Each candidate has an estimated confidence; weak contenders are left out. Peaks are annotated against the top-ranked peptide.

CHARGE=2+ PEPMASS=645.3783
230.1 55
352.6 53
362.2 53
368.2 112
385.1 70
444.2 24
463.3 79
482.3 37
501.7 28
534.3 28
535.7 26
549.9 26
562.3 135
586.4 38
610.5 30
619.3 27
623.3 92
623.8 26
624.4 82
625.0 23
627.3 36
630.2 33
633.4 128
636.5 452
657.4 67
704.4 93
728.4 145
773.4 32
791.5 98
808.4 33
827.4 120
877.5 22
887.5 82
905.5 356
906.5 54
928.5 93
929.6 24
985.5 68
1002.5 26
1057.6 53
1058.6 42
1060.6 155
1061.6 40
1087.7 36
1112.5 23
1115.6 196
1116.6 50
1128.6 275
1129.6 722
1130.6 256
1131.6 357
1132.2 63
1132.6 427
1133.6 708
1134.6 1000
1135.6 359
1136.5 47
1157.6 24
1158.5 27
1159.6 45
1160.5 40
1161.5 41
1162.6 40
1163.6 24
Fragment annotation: 636.5 -> p-H2O++; 905.5 -> b7+; 1115.6 -> b9+; 728.4 -> y7+; 562.3 -> b3+; 633.4 -> b4+; 827.4 -> y8+; 368.2 -> y3-NH3+; 791.5 -> b6+; 928.5 -> y9+; 704.4 -> b5+; 887.5 -> b7-H2O+; 463.3 -> b2+; 385.1 -> y3+; 985.5 -> b8-NH3+; 657.4 -> y6+; 906.5 -> b7+ M+1; 362.2 -> b1+; 1116.6 -> b9+ M+1; 586.4 -> y5+; 482.3 -> y4-NH3+; 1087.7 -> a9+; 773.4 -> b6-H2O+; 534.3 -> a3+; 1002.5 -> b8+; 929.6 -> y9+ M+1; 877.5 -> a7+
Peptide call: [TMTpro]-GTVAASNPIR, 99%
Formula: C49[13C]7H97N15[15N]2O17; Theoretical neutral mass: 1288.7424 Da; Share of listed intensity explained: 33%; Backbone bonds with an ion: 9 of 9; Protein: Flagellar hook-length control protein FliK (KY5_7610, A0A291QM47); Position in protein: 100-109; Species: Streptomyces formicae; Neutral mass: 1288.742 Da

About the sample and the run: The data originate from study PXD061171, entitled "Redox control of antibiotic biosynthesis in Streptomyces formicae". Sample: Streptomyces formicae. Protein digestion was performed with trypsin. Measured on Orbitrap Eclipse (CID). Fragment m/z values are accurate only to about 0.5.